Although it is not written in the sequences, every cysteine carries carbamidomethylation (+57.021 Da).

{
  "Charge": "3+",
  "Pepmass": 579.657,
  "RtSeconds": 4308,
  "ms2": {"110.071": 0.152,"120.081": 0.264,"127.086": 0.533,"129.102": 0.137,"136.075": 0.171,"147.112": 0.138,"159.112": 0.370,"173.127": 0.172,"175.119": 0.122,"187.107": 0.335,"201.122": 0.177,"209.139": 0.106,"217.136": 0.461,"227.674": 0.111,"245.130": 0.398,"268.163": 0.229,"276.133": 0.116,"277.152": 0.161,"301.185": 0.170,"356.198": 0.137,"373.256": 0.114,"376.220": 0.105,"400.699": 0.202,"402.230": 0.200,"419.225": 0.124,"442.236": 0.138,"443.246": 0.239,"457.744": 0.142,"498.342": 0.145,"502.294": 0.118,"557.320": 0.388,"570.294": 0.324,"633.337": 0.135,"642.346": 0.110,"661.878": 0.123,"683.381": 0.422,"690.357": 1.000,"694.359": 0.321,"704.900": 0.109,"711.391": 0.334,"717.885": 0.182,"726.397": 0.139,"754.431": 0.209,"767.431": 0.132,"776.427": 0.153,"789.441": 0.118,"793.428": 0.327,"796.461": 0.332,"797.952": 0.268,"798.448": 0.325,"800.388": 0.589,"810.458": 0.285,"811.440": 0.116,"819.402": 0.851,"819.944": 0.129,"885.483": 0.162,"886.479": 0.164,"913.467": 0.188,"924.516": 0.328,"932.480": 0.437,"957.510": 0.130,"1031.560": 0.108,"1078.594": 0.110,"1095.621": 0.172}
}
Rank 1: VSVENIK[+43.0058]QLLQSAHK - 0.90
Modifications: carbamylation on K7
Formula: C75H129N23O24
Monoisotopic mass: 1735.9581 Da
Intensity explained: 25%
Protein match: Anamorsin (CIAPIN1, Q6FI81)
Position in protein: 42-56
Stretches of unproven order: V1-S2, N5-I6, S12-H14
Matched peaks: y(1) 147.112 | y(4) 442.236 | y(5) 570.294 | y(6) 683.381 | y(7) 796.461 | y(8) 924.516 | y(9) 1095.621 | y(11)++ 661.878 | y(12)++ 726.397 | b(2) 187.107 | b(6) 642.346 | y(1)-H2O 129.102 | y(9)-NH3 1078.594 | y(12)-NH3++ 717.885 | b(3)-H2O 268.163 | a(2) 159.112 | imm(H) 110.071

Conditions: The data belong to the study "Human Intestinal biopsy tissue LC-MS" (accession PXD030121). Source species: Homo sapiens. The proteins were cleaved with trypsin. The peptide ions were fragmented by HCD; the mass spectrometer was Orbitrap Exploris 480.